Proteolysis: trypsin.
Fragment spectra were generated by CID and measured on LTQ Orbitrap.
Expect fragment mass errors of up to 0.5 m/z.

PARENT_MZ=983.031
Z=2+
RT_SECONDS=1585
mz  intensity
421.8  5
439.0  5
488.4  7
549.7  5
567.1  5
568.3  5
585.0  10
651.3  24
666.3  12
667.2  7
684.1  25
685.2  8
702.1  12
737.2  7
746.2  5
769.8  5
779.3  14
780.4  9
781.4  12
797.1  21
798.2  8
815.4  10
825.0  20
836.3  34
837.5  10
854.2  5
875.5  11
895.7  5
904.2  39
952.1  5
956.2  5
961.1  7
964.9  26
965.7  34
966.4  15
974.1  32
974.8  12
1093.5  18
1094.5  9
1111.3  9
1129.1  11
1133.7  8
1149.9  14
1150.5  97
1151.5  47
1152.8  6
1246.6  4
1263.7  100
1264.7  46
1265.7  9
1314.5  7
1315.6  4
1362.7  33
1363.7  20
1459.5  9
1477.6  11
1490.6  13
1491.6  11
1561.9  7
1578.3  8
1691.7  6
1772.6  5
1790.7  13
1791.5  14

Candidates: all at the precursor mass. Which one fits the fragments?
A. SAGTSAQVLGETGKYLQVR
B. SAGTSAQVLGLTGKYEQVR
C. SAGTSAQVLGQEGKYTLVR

Answer C: SAGTSAQVLGQEGKYTLVR. Series b and y, matched ions: 17 for A, 16 for B and 25 for C.

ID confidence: confident
What each peak is: {"488.4": "y4+", "585.0": "b7-H2O+", "651.3": "y5+", "684.1": "b8-H2O+", "702.1": "b8+", "779.3": "y6+", "781.4": "y14++", "815.4": "b9+", "825.0": "y15++", "836.3": "y7+", "854.2": "b10-H2O+", "875.5": "y16++", "904.2": "y17++", "965.7": "y8+", "974.1": "precursor-H2O++", "974.8": "precursor-NH3++", "1093.5": "y9+", "1094.5": "y9+ iso1", "1111.3": "b12-H2O+", "1133.7": "y10-NH3+", "1150.5": "y10+", "1151.5": "y10+ iso1", "1246.6": "y11-NH3+", "1263.7": "y11+", "1264.7": "y11+ iso1", "1314.5": "b14+", "1315.6": "b14+ iso1", "1362.7": "y12+", "1363.7": "y12+ iso1", "1459.5": "b15-H2O+", "1477.6": "b15+", "1490.6": "y13+", "1491.6": "y13+ iso1", "1561.9": "y14+", "1691.7": "b17+", "1790.7": "b18+", "1791.5": "b18+ iso1"}